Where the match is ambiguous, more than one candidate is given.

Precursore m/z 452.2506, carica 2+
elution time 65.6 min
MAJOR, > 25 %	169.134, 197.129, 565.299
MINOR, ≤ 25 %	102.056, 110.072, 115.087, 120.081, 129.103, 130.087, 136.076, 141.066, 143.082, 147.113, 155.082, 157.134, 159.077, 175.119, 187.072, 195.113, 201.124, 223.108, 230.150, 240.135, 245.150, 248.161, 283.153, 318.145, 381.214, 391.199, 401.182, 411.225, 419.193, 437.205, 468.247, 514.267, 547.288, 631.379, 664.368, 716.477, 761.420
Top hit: (carb)-VPVPGYTK
Reliability: 0.99
Modified residues: carbamylation on the N-terminus; Elemental formula: C42H66N10O12; Calculated mass: 902.4862 Da; Precursor mass error: +0.5 ppm; Bonds covered: 7 of 7; Protein match: Small proline-rich protein 3 (SPRR3, Q9UBC9); Position in protein: 141-148; Taxon: Homo sapiens; Observed mass: 902.487 Da; Order taken from the database: none
Peak identities: y1 (147.113); y2 (248.161); y3 (411.225); y4 (468.247); y5 (565.299); y5++ (283.153); y6 (664.368); y7 (761.420); y7++ (381.214); b1 (143.082); b2 (240.135); y1-H2O (129.103); y1-NH3 (130.087); y2-H2O (230.150); y5-H2O (547.288); a1 (115.087); internal PG (155.082); internal PV-CO (169.134); internal PV (197.129); internal PGY (318.145); internal PGYT (419.193); internal PVPGY (514.267); Imm-Y (136.076)

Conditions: Origin (species): Homo sapiens. Conditions of this sample: material: saliva; clinical group: healthy; fraction: 1. The digestion used trypsin. The method of fragmentation was HCD.